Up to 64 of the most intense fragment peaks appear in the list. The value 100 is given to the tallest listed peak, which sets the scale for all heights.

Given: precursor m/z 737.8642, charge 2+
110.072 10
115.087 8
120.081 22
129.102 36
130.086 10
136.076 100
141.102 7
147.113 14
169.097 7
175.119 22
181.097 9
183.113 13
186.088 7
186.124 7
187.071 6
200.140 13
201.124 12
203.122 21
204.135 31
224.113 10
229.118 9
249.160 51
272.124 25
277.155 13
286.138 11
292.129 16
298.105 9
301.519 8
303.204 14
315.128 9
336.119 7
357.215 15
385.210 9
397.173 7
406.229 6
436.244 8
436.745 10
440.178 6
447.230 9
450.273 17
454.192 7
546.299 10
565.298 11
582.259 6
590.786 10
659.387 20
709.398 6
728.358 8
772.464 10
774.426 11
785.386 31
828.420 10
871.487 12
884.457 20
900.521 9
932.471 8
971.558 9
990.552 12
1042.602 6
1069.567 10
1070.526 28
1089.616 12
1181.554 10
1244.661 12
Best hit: LYQGEVGYDFVGK 99%
Modifications: none; Calculated monoisotopic mass: 1473.7140 Da; Matched intensity: 56%; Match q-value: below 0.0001
Peak assignments: {"136.076": "Y immonium", "249.160": "a(2)+", "129.102": "y(1)-H2O+", "785.386": "y(7)+", "204.135": "y(2)+", "1070.526": "y(10)+", "120.081": "F immonium", "884.457": "y(8)+", "450.273": "y(4)+", "292.129": "internal-YQ", "303.204": "y(3)+", "147.113": "y(1)+", "277.155": "b(2)+", "201.124": "internal-EV-CO", "286.138": "internal-GEV", "565.298": "y(5)+", "1181.554": "y(11)-NH3+", "590.786": "y(11)-H2O++", "130.086": "y(1)-NH3+", "229.118": "internal-EV", "315.128": "internal-QGE", "728.358": "y(6)+", "336.119": "internal-GYD", "186.124": "y(2)-H2O+", "186.088": "internal-QG", "187.071": "internal-GE"}

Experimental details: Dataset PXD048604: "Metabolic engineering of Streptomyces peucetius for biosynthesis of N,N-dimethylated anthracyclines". The sample under study is from Streptomyces peucetius subsp. caesius. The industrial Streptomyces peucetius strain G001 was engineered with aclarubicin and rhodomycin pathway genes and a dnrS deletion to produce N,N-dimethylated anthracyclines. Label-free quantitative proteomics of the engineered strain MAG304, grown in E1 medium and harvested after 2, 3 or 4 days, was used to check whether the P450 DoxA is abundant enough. The peptides come from proteins digested with trypsin. Data were collected with HCD fragmentation on Q Exactive HF.